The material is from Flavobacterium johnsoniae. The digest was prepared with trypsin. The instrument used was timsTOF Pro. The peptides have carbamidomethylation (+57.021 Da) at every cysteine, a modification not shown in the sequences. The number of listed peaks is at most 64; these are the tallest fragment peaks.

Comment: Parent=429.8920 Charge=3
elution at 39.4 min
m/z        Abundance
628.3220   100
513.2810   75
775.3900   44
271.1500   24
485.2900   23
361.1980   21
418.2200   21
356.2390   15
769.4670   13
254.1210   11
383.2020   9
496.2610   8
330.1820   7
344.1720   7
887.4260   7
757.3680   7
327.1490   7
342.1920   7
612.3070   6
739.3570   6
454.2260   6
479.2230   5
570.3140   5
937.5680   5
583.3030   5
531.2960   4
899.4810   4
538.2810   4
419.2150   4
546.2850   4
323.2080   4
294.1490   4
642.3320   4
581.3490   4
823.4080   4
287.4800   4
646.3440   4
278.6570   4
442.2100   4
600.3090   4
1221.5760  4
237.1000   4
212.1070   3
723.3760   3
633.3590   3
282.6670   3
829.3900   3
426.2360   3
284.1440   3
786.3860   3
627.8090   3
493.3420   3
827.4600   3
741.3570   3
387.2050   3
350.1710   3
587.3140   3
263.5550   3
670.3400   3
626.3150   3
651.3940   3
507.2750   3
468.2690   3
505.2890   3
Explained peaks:
- 361.1980: y2 +WR
- 418.2200: y3 +G
- 531.2960: y4 +L
- 628.3220: y5 +D[Dehydrated]
- 775.3900: y6 +F
- 587.3140: y9++ +RLE
- 271.1500: b2 +NR
- 513.2810: b4 +LE
- 757.3680: b6 +FD[Dehydrated]
- 344.1720: y2-NH3
- 254.1210: b2-NH3
- 496.2610: b4-NH3
- 642.3320: b5-H2O
- 739.3570: b6-H2O
- 356.2390: a3
Candidate peptides:
  NRLEFD[Dehydrated]LGWR: fairly high
Precursor mass error: +1.7 ppm; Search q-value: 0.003; Observed mass: 1286.654 Da; Stretches of unproven order: L3-E4, W9-R10